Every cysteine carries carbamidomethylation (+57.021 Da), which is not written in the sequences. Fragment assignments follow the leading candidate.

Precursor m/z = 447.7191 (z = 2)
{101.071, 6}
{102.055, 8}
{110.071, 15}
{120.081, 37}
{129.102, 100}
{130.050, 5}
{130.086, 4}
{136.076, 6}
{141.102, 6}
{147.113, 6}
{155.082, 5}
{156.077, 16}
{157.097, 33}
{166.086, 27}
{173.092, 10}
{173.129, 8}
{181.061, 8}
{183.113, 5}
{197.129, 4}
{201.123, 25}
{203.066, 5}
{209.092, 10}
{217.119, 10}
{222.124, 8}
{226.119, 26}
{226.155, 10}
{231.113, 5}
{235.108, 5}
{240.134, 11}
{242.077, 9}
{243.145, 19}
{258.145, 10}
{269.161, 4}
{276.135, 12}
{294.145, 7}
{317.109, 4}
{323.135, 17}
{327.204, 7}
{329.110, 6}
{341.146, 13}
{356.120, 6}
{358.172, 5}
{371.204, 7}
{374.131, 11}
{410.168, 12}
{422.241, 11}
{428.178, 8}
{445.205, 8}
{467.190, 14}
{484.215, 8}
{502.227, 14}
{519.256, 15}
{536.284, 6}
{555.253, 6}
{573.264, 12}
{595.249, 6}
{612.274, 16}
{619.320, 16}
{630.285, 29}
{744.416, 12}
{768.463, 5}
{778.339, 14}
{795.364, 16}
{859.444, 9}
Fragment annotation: y1+ +F (166.09); y2+ +Q (294.15); y3+ +K (422.24); y4+ +N (536.28); y7+ +GSD (795.36); b2+ +VG (157.10); y2-H2O+ (276.14); y4-NH3+ (519.26); y7-NH3+ (778.34); b3-H2O+ (226.12); b4-H2O+ (341.15); a2+ (129.10); internal SDN (317.11); internal DNK (358.17); internal NKQ (371.20); internal GSDN (374.13); internal SDNK (445.21); imm(Q) (101.07); imm(F) (120.08)
Best match: VGSDNKQF, very high, 99%
PTMs: none | Calculated mass: 893.4243 Da | Explained intensity: 45% | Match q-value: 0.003 | Taxon: Caenorhabditis elegans | Precursor neutral mass: 893.424 Da | Specificity: one end was not made by the enzyme

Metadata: organism=Caenorhabditis elegans. Experimental condition: strain: syp-4::ha(ie29); gfp::cosa-1(meIs8); genotype: HA-tagged SYP-4, GFP-tagged COSA-1; material: meiotic nuclei from germline; time: young adult (48 hours after L1); medium: peptone-enriched nematode growth medium with E. coli OP50; treatment: bait: anti-HA antibody (SYP-4::HA); extract: anti-HA immunoprecipitation, in-gel digestion. Protease for the digest: chymotrypsin.